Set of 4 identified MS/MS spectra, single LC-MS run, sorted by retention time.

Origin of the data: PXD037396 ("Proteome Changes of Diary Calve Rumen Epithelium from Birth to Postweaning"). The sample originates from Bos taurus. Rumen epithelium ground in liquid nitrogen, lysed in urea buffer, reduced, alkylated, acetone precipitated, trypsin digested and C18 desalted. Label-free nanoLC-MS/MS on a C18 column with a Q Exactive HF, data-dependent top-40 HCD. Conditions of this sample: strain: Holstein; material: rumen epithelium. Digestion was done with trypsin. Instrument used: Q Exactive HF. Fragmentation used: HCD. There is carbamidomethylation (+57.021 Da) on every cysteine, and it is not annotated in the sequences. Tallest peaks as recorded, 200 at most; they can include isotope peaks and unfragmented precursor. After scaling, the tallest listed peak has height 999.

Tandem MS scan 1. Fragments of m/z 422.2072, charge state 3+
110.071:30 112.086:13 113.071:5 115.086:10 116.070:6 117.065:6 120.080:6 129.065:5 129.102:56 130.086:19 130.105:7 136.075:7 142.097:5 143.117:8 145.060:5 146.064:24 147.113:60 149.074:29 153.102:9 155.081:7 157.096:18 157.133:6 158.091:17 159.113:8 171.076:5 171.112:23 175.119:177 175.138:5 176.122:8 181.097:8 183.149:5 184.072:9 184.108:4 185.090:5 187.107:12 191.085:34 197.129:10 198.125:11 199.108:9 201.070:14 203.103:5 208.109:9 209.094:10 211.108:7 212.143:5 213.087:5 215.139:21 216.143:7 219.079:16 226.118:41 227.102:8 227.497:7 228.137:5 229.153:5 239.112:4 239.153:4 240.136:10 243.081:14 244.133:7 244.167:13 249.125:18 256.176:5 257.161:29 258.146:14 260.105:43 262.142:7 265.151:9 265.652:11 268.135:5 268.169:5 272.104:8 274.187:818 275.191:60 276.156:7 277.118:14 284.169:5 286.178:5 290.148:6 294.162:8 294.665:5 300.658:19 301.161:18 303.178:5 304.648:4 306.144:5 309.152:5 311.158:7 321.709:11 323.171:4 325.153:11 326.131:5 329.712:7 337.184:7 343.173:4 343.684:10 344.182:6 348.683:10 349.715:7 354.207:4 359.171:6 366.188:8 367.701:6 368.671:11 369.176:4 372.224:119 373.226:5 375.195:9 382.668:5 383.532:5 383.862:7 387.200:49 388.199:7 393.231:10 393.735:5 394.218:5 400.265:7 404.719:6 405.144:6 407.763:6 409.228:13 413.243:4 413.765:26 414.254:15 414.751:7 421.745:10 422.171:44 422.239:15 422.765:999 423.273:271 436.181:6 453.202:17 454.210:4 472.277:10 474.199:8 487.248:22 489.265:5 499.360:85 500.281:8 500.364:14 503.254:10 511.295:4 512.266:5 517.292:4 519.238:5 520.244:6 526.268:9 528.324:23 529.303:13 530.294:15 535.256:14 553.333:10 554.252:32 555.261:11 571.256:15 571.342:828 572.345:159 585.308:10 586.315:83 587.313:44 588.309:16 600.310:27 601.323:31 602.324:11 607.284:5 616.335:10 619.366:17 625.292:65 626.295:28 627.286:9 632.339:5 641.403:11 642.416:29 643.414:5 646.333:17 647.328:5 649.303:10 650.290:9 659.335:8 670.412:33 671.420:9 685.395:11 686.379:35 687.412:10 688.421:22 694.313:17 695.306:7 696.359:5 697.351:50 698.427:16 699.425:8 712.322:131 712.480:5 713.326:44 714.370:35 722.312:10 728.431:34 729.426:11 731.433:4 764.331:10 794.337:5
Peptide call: LKTEGSNLCDK (confidence 90%)
PTMs: only the fixed ones; Matched intensity: 4%; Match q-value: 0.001; Neutral mass: 1263.600 Da
Peak identities: 129.102 y1-H2O, 130.086 y1-NH3, 130.105 y1-H2O iso1, 147.113 y1, 244.133 y2-H2O, 262.142 y2, 265.151 b5^2, 268.135 y4^2, 325.153 y5^2, 368.671 y6^2, 369.176 y6^2 iso1, 405.144 y3-NH3, 472.277 b4, 511.295 b5-H2O, 512.266 b5-NH3, 529.303 b5, 535.256 y4, 616.335 b6, 649.303 y5

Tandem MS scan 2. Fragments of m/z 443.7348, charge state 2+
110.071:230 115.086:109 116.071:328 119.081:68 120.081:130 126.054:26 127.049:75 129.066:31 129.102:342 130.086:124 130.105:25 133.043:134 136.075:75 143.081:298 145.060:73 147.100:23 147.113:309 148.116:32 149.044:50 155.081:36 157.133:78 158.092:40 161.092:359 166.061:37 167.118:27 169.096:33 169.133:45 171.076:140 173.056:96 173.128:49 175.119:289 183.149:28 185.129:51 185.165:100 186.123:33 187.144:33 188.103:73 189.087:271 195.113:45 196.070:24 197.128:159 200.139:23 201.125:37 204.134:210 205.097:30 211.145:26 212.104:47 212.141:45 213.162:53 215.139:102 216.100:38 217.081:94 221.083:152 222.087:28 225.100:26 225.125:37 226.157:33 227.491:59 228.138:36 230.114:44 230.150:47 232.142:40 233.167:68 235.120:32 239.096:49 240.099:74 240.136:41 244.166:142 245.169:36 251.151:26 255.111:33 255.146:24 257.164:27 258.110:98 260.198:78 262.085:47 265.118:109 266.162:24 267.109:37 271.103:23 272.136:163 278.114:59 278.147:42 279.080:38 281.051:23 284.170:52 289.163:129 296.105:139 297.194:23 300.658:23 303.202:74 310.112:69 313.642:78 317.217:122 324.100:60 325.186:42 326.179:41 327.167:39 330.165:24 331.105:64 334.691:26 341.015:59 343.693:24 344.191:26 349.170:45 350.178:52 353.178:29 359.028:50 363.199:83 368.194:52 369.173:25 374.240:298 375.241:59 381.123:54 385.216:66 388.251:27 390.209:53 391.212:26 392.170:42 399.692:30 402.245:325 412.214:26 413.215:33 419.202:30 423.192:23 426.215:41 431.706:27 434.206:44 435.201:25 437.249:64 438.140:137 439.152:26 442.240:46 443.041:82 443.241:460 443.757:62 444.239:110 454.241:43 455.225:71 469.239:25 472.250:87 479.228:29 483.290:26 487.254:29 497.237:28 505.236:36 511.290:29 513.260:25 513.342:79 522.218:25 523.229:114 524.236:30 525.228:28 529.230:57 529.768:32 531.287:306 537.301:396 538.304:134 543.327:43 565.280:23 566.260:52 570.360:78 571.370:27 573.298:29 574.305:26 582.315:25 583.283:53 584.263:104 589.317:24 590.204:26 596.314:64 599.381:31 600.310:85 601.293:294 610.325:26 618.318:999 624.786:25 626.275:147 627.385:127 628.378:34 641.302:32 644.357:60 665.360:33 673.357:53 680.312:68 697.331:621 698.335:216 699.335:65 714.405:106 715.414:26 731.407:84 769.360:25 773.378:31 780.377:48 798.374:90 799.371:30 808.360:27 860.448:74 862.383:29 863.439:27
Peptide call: GDSGGPLVGK (confidence 90%)
PTMs: none; Matched intensity: 12%; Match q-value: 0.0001; Taxon: Bos taurus; Neutral mass: 885.455 Da
Peak identities: 129.102 y1-H2O, 130.086 y1-NH3, 130.105 y1-H2O iso1, 145.060 a2, 147.113 y1, 148.116 y1 iso1, 173.056 b2, 186.123 y2-H2O, 204.134 y2, 303.202 y3, 513.342 y5, 566.260 b7-H2O, 570.360 y6, 584.263 b7, 627.385 y7, 714.405 y8, 715.414 y8 iso1

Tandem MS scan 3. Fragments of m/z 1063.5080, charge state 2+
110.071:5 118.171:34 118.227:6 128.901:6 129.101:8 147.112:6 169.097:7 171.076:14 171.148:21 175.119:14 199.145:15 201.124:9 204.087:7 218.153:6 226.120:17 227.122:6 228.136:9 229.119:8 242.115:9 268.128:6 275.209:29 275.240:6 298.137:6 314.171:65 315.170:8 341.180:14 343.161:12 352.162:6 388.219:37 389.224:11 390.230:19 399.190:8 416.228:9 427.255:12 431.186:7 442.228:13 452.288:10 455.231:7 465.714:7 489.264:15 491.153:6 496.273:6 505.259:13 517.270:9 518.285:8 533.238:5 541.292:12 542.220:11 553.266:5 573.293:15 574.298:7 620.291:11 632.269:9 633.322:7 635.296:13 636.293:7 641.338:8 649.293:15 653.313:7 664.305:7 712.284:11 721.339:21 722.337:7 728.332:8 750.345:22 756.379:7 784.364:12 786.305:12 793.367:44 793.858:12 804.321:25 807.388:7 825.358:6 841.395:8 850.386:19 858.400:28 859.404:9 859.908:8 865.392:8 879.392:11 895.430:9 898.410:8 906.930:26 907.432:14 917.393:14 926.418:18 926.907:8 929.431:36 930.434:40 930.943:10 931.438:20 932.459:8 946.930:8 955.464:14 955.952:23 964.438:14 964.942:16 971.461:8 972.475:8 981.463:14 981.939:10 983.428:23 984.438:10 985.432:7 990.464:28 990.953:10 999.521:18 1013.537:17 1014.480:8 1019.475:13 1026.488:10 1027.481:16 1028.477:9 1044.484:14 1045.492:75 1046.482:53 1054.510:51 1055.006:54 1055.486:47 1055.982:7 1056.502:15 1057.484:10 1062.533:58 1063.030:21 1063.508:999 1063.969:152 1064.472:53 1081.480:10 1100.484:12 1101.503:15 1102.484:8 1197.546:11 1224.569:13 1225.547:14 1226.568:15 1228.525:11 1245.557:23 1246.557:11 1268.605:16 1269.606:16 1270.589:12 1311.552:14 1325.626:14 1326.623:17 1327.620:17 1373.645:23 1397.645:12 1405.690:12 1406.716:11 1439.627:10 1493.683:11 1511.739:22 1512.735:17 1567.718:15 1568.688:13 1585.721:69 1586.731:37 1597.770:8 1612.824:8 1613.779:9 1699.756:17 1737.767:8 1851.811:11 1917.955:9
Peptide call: VVDLNPDKNCIHTDDDKK (confidence 99%)
PTMs: only the fixed ones; Matched intensity: 54%; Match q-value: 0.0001; Neutral mass: 2125.001 Da
Peak identities: 110.071 imm. H, 129.101 y1-H2O, 147.112 y1, 171.148 a2, 199.145 b2, 275.209 y2, 314.171 b3, 341.180 PDK internal, 343.161 DLN internal, 390.230 y3, 427.255 b4, 442.228 VDLN internal, 489.264 b9-H2O^2, 505.259 y4, 541.292 b5, 620.291 y5, 721.339 y6, 722.337 y6 iso1, 784.364 y13-H2O^2, 793.367 y13^2, 841.395 y14-H2O^2, 850.386 y14^2, 858.400 y7, 859.404 y7 iso1, 898.410 y15-NH3^2, 906.930 y15^2, 907.432 y15^2 iso1, 917.393 b16-H2O^2, 926.418 b16^2, 964.438 y16^2, 964.942 y16^2 iso1, 971.461 y8, 981.463 b17-H2O^2, 981.939 b17-NH3^2, 990.464 b17^2, 1054.510 precursor-H2O^2, 1055.006 precursor-H2O^2 iso1, 1063.508 precursor^2, 1228.525 y10-NH3, 1245.557 y10, 1246.557 y10 iso1, 1268.605 b11, 1269.606 b11 iso1, 1373.645 y11, 1405.690 b12, 1567.718 y13-H2O, 1568.688 y13-NH3, 1585.721 y13, 1586.731 y13 iso1, 1699.756 y14, 1851.811 b16

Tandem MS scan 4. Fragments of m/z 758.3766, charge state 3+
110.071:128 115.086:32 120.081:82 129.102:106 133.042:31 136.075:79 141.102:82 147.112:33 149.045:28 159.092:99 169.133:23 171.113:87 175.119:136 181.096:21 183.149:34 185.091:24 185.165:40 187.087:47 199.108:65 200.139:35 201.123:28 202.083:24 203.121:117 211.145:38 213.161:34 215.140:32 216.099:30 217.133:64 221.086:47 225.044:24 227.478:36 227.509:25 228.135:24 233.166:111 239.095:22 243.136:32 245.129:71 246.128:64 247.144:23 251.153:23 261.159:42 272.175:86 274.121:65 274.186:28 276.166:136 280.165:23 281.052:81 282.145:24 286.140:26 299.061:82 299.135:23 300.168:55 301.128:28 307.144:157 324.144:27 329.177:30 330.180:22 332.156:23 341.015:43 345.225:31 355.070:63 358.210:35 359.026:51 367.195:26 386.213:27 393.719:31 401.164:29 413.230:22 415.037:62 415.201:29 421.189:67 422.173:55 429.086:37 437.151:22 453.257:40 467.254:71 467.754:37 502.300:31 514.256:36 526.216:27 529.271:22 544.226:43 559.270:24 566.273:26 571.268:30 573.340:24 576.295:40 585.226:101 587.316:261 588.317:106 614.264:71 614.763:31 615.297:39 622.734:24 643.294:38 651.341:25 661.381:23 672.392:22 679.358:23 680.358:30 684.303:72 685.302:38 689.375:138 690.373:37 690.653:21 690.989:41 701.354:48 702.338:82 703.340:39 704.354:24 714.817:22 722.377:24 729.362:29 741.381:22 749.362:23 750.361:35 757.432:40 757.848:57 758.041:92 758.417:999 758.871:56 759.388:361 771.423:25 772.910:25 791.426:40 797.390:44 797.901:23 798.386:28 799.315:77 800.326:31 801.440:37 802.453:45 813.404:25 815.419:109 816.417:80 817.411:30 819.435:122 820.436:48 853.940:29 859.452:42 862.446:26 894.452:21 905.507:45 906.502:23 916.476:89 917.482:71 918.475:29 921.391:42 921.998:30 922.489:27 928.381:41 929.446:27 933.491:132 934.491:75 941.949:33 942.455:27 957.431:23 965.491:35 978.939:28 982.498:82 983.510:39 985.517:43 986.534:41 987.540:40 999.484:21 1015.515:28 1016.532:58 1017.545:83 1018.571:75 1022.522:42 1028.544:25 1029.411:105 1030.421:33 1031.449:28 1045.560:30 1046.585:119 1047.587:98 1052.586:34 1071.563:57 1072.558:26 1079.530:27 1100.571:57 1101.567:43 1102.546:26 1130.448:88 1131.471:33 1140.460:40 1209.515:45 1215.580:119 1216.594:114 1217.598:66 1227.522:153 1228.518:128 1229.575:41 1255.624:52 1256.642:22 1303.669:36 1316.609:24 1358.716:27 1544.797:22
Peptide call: KFHYLPFLPTTEDVYDCK (confidence 90%)
PTMs: only the fixed ones; Matched intensity: 27%; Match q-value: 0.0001; Neutral mass: 2272.108 Da
Peak identities: 110.071 imm. H, 120.081 imm. F, 129.102 y1-H2O, 133.042 imm. C(cam), 136.075 imm. Y, 147.112 y1, 276.166 b2, 307.144 y2, 358.210 LPF internal, 393.719 b6^2, 413.230 b3, 422.173 y3, 467.254 b7^2, 467.754 b7^2 iso1, 544.226 PTTED internal, 559.270 b4-NH3, 576.295 b4, 585.226 y4, 614.264 y10^2, 614.763 y10^2 iso1, 643.294 PTTEDV internal, 661.381 a5, 684.303 y5, 685.302 y5 iso1, 689.375 b5, 690.373 b5 iso1, 799.315 y6, 905.507 a7, 906.502 a7 iso1, 916.476 b7-NH3, 917.482 b7-NH3 iso1, 928.381 y7, 933.491 b7, 934.491 b7 iso1, 999.484 y16^2, 1029.411 y8, 1030.421 y8 iso1, 1046.585 b8, 1047.587 b8 iso1, 1130.448 y9, 1209.515 y10-H2O, 1227.522 y10, 1228.518 y10 iso1
Further peaks fit a co-eluting peptide: FICIYPAYLNNK, 2+, precursor 758.38. Ions: 261.159 b2, 421.189 b3, 819.435 y7, 982.498 y8, 1255.624 b10